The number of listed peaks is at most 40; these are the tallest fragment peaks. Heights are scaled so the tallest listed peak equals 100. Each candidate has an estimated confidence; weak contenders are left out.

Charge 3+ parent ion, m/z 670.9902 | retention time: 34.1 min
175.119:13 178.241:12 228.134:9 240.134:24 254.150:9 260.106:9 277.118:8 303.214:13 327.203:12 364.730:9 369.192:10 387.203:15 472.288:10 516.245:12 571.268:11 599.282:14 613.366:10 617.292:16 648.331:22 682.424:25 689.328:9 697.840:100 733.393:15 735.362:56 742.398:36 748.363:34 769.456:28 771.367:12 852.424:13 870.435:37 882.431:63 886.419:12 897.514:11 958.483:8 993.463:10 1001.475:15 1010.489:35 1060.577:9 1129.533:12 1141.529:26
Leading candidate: (-17.03)-QKFETPGVMQFSSEEKR
Confidence in the match: almost certain
Other candidates: none
Modified residues: cyclisation to pyroglutamate on the N-terminus
Molecular formula: C88H135N23O29S
Monoisotopic mass: 2009.9517 Da
Precursor mass error: -1.4 ppm
Explained intensity: 76%
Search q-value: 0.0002
Protein: 2-oxoglutarate dehydrogenase-like, mitochondrial (OGDHL, Q9ULD0)
Organism: Homo sapiens
Observed mass: 2009.949 Da
Fragment annotation: 175.119 (y1), 240.134 (b2), 254.150 (int PGV), 260.106 (int MQ), 277.118 (int FE), 303.214 (y2), 369.192 (b3-H2O), 387.203 (b3), 516.245 (b4), 571.268 (y9²⁺), 599.282 (b5-H2O), 617.292 (b5), 648.331 (y5), 689.328 (y12-NH3²⁺), 697.840 (y12²⁺), 735.362 (y6), 748.363 (y13²⁺), 771.367 (b7), 852.424 (b8-H2O), 870.435 (b8), 882.431 (y7), 886.419 (y15²⁺), 993.463 (y8-NH3), 1001.475 (b9), 1010.489 (y8), 1129.533 (b10), 1141.529 (y9)

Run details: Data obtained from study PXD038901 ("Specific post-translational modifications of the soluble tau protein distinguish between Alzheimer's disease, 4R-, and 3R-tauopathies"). Source species: Homo sapiens. Recorded for this sample: material: post mortem brain cortex. Protein cleavage by trypsin. Mass spectrometer Orbitrap Fusion Lumos, fragmentation HCD.